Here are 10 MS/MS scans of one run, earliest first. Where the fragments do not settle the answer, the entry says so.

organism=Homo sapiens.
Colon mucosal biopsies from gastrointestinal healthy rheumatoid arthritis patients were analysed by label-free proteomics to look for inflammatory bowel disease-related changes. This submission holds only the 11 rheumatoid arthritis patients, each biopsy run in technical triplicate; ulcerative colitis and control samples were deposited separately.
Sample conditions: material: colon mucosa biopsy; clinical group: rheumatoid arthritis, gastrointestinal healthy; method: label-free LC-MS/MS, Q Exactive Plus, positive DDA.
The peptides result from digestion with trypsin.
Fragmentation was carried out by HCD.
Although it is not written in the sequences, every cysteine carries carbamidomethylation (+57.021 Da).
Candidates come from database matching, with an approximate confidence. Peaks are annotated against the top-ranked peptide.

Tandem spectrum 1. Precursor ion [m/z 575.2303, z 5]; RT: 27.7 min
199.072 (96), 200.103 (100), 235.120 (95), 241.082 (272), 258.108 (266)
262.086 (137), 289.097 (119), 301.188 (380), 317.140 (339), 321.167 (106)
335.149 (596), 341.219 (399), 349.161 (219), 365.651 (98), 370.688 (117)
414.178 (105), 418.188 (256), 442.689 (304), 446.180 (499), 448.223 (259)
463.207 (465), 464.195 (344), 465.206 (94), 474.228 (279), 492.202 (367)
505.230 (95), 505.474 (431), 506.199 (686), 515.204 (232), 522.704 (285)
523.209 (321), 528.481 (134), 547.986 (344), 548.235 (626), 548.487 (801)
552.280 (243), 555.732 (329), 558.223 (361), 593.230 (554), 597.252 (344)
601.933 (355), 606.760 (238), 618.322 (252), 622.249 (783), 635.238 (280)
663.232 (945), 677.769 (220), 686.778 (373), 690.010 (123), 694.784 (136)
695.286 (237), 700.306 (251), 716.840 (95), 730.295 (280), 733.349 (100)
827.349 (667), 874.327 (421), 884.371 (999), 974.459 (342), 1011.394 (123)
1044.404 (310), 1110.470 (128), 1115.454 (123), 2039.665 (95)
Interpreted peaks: [(335.149, "y2"), (464.195, "y3"), (593.230, "y4"), (730.295, "y5"), (365.651, "y5 2+"), (827.349, "y6"), (414.178, "y6 2+"), (884.371, "y7"), (442.689, "y7 2+"), (1044.404, "y8"), (522.704, "y8 2+"), (1115.454, "y9"), (558.223, "y9 2+"), (622.249, "y11 2+"), (686.778, "y12 2+"), (317.140, "b2"), (446.180, "b3"), (663.232, "b5"), (874.327, "b8"), (1011.394, "b9"), (506.199, "b9 2+"), (1110.470, "b10"), (555.732, "b10 2+"), (597.252, "b11-H2O 2+"), (677.769, "b12-NH3 2+"), (418.188, "a3"), (635.238, "a5"), (200.103, "internal GAA"), (235.120, "internal PH"), (258.108, "internal QE"), (262.086, "internal TC"), (289.097, "internal CQ"), (349.161, "internal PGGH"), (523.209, "y8 2+ 13C")]
Rank 1: RCECGPGGHVTCQEGAACGPHEECR selected as M+1 (0.80); or RCECGPGGHVTCQ(+0.98)EGAACGPHEECR (0.10)

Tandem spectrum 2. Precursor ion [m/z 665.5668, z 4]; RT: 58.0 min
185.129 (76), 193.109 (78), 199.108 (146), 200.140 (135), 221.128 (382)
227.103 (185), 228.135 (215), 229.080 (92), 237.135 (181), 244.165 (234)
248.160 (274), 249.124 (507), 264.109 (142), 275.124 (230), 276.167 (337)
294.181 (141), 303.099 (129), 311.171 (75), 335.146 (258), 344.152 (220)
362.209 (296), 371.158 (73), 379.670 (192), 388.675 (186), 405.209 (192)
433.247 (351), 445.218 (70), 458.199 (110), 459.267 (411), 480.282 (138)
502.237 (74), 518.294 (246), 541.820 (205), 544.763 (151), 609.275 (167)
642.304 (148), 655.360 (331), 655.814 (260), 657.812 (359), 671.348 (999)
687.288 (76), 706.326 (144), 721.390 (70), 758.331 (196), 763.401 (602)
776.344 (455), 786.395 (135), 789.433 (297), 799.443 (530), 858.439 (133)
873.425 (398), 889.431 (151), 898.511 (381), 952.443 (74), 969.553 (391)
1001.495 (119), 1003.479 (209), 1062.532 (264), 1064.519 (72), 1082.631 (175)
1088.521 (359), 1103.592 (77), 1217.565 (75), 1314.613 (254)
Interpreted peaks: [(276.167, "y2"), (405.209, "y3"), (518.294, "y4"), (655.360, "y5"), (786.395, "y6"), (873.425, "y7"), (1001.495, "y8"), (1088.521, "y9"), (544.763, "y9 2+"), (1217.565, "y10"), (609.275, "y10 2+"), (1314.613, "y11"), (657.812, "y11 2+"), (275.124, "b2"), (776.344, "b7"), (388.675, "b7 2+"), (889.431, "b8"), (445.218, "b8 2+"), (1003.479, "b9"), (502.237, "b9 2+"), (706.326, "y12-NH3 2+"), (371.158, "b3-H2O"), (687.288, "b6-H2O"), (344.152, "b6-H2O 2+"), (758.331, "b7-H2O"), (379.670, "b7-H2O 2+")]
Rank 1: HHNQSTAINLNNPESQSMHLETR selected as M+1 (0.80); or HHNQSTAINLNN(+0.98)PESQSMHLETR (0.05)

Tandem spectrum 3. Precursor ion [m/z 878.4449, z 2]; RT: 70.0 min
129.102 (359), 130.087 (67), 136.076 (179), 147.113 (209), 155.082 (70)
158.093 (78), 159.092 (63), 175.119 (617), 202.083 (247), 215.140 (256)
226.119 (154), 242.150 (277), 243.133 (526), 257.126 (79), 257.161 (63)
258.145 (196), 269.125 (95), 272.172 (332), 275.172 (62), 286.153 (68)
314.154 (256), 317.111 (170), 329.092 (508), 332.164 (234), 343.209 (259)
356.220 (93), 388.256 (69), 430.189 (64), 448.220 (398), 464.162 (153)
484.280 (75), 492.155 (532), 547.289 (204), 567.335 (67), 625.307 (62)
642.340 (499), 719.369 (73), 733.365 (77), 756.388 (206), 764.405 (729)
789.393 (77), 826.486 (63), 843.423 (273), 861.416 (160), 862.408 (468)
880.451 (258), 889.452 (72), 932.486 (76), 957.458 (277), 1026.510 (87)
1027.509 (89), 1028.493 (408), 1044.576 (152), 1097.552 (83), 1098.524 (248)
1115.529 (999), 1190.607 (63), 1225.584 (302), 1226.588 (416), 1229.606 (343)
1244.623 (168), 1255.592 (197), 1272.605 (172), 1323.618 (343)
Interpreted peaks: [(175.119, "y1"), (272.172, "y2"), (343.209, "y3"), (642.340, "y6"), (756.388, "y7"), (843.423, "y8"), (957.458, "y9"), (1028.493, "y10"), (1115.529, "y11"), (1272.605, "y12"), (243.133, "b2"), (356.220, "b3"), (484.280, "b4"), (158.093, "y1-NH3"), (625.307, "y6-NH3"), (1255.592, "y12-NH3"), (215.140, "a2")]
Rank 1: LELQR(+0.98)SANSNPAMAPR (0.98)
Calculated mass: 1754.8734 Da
Order not shown by the fragments: L1-E2, P11-M13

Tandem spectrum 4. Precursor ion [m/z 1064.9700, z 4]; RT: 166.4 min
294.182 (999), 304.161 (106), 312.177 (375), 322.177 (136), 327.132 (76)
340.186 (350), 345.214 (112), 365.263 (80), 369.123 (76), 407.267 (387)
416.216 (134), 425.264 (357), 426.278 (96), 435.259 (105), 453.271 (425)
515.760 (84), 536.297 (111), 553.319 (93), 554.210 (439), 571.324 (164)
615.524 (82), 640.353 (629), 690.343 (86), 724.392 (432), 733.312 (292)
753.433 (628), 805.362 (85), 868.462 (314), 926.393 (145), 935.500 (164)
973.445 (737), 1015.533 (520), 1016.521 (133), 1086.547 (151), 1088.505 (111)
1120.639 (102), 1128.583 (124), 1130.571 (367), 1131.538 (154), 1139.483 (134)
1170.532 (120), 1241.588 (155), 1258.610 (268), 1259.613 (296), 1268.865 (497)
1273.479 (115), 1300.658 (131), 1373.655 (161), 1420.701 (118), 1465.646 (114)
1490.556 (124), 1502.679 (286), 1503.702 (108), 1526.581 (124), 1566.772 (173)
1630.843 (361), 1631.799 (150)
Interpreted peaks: [(312.177, "y2"), (425.264, "y3"), (553.319, "y4"), (640.353, "y5"), (753.433, "y6"), (868.462, "y7"), (1015.533, "y8"), (1130.571, "y9"), (1258.610, "y10"), (1373.655, "y11"), (1502.679, "y12"), (340.186, "b3"), (453.271, "b4"), (536.297, "y4-NH3"), (1241.588, "y10-NH3"), (322.177, "b3-H2O"), (435.259, "b4-H2O"), (554.210, "internal PPEDD"), (1259.613, "y10 13C")]
Rank 1: EPLLPPEDDTRDNVYYYDEEGGGEEDQDFDLSQLHR selected as M+1 (0.85)
Calculated mass: 4254.8414 Da
Order not shown by the fragments: E1-L3, P5-E24, H35-R36

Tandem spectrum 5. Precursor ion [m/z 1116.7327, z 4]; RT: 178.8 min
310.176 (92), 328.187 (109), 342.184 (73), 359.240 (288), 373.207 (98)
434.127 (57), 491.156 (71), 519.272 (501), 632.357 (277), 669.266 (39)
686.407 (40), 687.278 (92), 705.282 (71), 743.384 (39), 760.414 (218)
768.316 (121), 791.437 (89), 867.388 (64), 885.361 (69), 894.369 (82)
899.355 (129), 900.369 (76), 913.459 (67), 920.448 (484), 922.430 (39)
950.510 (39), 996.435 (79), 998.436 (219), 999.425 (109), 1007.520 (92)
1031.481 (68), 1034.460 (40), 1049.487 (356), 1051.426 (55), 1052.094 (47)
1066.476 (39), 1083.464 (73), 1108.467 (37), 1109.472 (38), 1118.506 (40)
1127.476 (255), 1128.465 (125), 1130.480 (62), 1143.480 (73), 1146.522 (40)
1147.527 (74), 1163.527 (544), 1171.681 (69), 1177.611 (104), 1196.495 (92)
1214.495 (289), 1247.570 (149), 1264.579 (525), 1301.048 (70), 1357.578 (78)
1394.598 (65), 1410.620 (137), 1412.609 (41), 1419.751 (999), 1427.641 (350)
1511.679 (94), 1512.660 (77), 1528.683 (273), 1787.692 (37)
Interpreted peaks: [(359.240, "y3"), (519.272, "y4"), (632.357, "y5"), (760.414, "y6"), (920.448, "y7"), (1049.487, "y8"), (1163.527, "y9"), (1264.579, "y10"), (1427.641, "y11"), (1528.683, "y12"), (1066.476, "y18 2+"), (342.184, "b3"), (768.316, "b6"), (899.355, "b7"), (998.436, "b8"), (1127.476, "b9"), (1214.495, "b10"), (1412.609, "b12"), (1787.692, "b15"), (894.369, "b15 2+"), (743.384, "y6-NH3"), (1031.481, "y8-H2O"), (1146.522, "y9-NH3"), (1247.570, "y10-NH3"), (1410.620, "y11-NH3"), (1511.679, "y12-NH3"), (1109.472, "b9-H2O"), (1196.495, "b10-H2O"), (1394.598, "b12-H2O"), (885.361, "b15-H2O 2+"), (1051.426, "b18-H2O 2+"), (1108.467, "b19-NH3 2+"), (1147.527, "y9-NH3 13C")]
Rank 1: MPICEHMVESPTCSQMSNLVCGTDGLTYTNECQLCLAR selected as M+1 (0.80); or MPICEHMVESPTCSQMSN(+0.98)LVCGTDGLTYTNECQLCLAR (0.10)

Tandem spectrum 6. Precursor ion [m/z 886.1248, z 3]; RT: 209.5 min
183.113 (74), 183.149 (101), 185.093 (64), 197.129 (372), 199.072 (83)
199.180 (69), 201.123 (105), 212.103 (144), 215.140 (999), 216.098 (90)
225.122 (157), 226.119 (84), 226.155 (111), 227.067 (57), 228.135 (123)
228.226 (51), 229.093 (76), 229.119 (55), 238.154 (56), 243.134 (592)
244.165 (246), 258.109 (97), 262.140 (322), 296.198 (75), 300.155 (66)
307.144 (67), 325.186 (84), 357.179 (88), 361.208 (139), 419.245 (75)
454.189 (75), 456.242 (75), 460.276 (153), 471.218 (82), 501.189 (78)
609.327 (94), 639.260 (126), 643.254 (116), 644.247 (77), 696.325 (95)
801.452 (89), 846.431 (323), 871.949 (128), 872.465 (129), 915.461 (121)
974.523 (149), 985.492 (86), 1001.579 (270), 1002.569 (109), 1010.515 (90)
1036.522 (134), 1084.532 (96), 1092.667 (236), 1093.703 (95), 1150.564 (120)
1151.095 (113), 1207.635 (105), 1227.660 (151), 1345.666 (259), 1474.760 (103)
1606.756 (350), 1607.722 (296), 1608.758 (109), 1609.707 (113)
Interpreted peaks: [(262.140, "y2"), (361.208, "y3"), (460.276, "y4"), (846.431, "y7"), (974.523, "y8"), (1345.666, "y11"), (871.949, "y14 2+"), (915.461, "y15 2+"), (1036.522, "y17 2+"), (1150.564, "y19 2+"), (243.134, "b2"), (1084.532, "y18-H2O 2+"), (225.122, "b2-H2O"), (696.325, "b6-NH3"), (215.140, "a2"), (183.113, "internal LS-H2O"), (201.123, "internal LS"), (228.135, "internal IN"), (229.093, "internal NN"), (229.119, "internal EV"), (258.109, "internal EQ"), (357.179, "internal NEL"), (456.242, "internal QEVV"), (471.218, "internal INNE")]
Rank 1: ELINNELSHFLEEIKEQEVVDK selected as M+1 (0.90)
Calculated mass: 2654.3439 Da
Order not shown by the fragments: E1-L2, E6-L7, H9-L11, E12-I14, E16-E18, D21-K22

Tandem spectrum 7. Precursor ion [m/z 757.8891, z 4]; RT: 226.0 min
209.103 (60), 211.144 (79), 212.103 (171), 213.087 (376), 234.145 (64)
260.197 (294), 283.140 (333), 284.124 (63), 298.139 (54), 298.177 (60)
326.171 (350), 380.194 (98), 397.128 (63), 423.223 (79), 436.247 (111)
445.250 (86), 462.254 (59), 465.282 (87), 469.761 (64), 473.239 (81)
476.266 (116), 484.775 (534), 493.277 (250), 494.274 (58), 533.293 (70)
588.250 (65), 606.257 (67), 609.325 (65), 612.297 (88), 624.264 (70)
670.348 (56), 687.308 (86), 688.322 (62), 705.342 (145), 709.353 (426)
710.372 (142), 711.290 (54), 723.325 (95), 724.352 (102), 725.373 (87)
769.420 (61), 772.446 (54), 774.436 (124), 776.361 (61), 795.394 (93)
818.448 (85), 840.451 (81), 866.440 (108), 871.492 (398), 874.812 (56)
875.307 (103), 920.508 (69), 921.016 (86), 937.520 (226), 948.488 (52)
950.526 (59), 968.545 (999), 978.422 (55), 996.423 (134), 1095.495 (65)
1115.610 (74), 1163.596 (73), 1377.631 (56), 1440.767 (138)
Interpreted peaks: [(260.197, "y2"), (476.266, "y4"), (774.436, "y7"), (871.492, "y8"), (436.247, "y8 2+"), (968.545, "y9"), (484.775, "y9 2+"), (1115.610, "y10"), (1440.767, "y13"), (624.264, "b7"), (723.325, "b8"), (996.423, "b11"), (1095.495, "b12"), (1377.631, "b15"), (950.526, "y9-H2O"), (606.257, "b7-H2O"), (776.361, "b9-H2O"), (978.422, "b11-H2O"), (211.144, "internal PI"), (212.103, "internal PN"), (213.087, "internal PD"), (283.140, "internal PNA"), (326.171, "internal IPD"), (380.194, "internal PNAP"), (423.223, "internal PIPD"), (473.239, "internal PDLF"), (493.277, "internal PNAPI"), (612.297, "internal PGQITD")]
Rank 1: TSSGGSFVASDVPNAPIPDLFPPGQITDLK selected as M+1 (0.90)
Calculated mass: 3026.5237 Da
Order not shown by the fragments: T1-F7, A9-D11, P13-A15, P16-I17, P18-L20, G24-I26, T27-D28, L29-K30

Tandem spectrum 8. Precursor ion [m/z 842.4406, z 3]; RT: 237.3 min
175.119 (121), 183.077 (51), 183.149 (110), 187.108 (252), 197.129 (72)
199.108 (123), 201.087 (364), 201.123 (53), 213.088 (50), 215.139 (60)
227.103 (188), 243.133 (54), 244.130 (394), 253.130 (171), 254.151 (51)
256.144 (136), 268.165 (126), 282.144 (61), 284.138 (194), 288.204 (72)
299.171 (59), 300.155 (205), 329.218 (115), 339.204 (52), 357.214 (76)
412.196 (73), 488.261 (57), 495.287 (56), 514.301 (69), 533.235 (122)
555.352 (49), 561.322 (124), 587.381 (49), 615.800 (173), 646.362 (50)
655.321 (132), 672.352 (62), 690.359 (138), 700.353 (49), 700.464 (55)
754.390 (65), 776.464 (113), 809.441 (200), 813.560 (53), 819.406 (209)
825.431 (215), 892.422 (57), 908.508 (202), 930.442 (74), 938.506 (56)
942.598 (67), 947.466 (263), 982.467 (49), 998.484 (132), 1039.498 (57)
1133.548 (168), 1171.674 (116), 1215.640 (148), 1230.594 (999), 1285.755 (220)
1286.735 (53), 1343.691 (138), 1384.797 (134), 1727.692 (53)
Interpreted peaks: [(175.119, "y1"), (288.204, "y2"), (561.322, "y4"), (690.359, "y5"), (819.406, "y6"), (947.466, "y7"), (1133.548, "y8"), (1230.594, "y9"), (615.800, "y9 2+"), (1343.691, "y10"), (672.352, "y10 2+"), (187.108, "b2"), (244.130, "b3"), (357.214, "b4"), (930.442, "y7-NH3"), (892.422, "y14-H2O 2+"), (339.204, "b4-H2O"), (329.218, "a4"), (197.129, "internal PV"), (215.139, "internal EL-CO"), (243.133, "internal EL"), (256.144, "internal PW-CO"), (268.165, "internal GLP"), (284.138, "internal PW"), (299.171, "internal AVQ"), (412.196, "internal PWQ"), (655.321, "internal PVAVQC")]
Rank 1: SVGLPVAVQCVALPWQEELCLR selected as M+1 (0.90)
Calculated mass: 2523.2978 Da
Order not shown by the fragments: S1-V2, P5-A12, L19-C20

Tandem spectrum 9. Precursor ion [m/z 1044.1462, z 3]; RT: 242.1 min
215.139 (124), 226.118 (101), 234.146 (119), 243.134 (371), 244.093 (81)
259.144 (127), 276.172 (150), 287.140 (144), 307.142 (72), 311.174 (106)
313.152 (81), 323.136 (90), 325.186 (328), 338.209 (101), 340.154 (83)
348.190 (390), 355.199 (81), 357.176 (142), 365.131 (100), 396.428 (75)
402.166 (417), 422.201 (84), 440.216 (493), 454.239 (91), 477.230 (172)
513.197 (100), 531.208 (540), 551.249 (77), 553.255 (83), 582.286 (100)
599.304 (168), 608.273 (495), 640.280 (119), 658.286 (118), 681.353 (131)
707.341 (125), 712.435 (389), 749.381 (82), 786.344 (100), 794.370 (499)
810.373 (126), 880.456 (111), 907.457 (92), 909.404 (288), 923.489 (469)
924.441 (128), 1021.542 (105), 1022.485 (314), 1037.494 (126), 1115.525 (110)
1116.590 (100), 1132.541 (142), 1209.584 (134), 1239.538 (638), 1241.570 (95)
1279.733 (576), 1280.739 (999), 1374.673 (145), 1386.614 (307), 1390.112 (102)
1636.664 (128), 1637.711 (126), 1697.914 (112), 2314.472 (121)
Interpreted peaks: [(234.146, "y2"), (348.190, "y3"), (477.230, "y4"), (608.273, "y5"), (707.341, "y6"), (794.370, "y7"), (909.404, "y8"), (1022.485, "y9"), (1239.538, "y11"), (1386.614, "y12"), (243.134, "b2"), (599.304, "b5"), (923.489, "b8"), (338.209, "b3-H2O"), (582.286, "b5-NH3"), (1116.590, "b10-NH3"), (215.139, "a2"), (311.174, "internal NPV"), (325.186, "internal PVQ"), (357.176, "internal LEN"), (365.131, "internal FGC"), (440.216, "internal ENPV"), (658.286, "internal PINDMS")]
Rank 1: ELLENPVQPINDMSYFGCLDSVMENSK selected as M+1 (0.85); or ELLENPVQPIN(+0.98)DMSYFGCLDSVMENSK (0.05)
Calculated mass: 3128.4141 Da
Order not shown by the fragments: E1-L2, L3-N5, P6-Q8, P9-Y15, G17-C18, S26-K27

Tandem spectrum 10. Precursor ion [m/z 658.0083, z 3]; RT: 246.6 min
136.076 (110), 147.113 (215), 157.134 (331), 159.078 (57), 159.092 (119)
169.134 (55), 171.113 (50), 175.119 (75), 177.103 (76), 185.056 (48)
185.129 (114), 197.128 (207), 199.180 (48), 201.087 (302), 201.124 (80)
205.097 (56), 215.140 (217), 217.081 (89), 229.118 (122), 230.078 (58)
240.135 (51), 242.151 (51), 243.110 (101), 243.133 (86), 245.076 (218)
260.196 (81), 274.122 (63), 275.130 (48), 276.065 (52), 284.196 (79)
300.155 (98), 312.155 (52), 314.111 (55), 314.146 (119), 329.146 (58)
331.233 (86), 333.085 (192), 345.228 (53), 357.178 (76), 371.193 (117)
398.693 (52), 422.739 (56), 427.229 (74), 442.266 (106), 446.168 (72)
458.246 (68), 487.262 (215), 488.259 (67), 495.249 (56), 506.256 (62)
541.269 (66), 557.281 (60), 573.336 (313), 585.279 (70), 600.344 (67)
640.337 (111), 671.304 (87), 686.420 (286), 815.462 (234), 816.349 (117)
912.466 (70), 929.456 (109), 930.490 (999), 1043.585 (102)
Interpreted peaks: [(147.113, "y1"), (260.196, "y2"), (331.233, "y3"), (573.336, "y5"), (686.420, "y6"), (815.462, "y7"), (930.490, "y8"), (1043.585, "y9"), (185.129, "b2"), (300.155, "b3"), (371.193, "b4"), (816.349, "b8"), (442.266, "y4-NH3"), (157.134, "a2"), (171.113, "internal GL"), (201.124, "internal LN(+0.98)-CO"), (215.140, "internal EL-CO"), (217.081, "internal DE-CO"), (229.118, "internal LN(+0.98)"), (243.110, "internal NQ"), (243.133, "internal EL"), (245.076, "internal DE"), (274.122, "internal LC"), (276.065, "internal CD"), (284.196, "internal GLI"), (314.146, "internal NQA"), (333.085, "internal CDG"), (357.178, "internal ELN"), (427.229, "internal LNQA"), (446.168, "internal LCDG")]
Rank 1: ALN(+0.98)ALCDGLIDELNQALK (0.99)
Calculated mass: 1970.9983 Da
Order not shown by the fragments: A1-L2, L5-G8, N14-Q15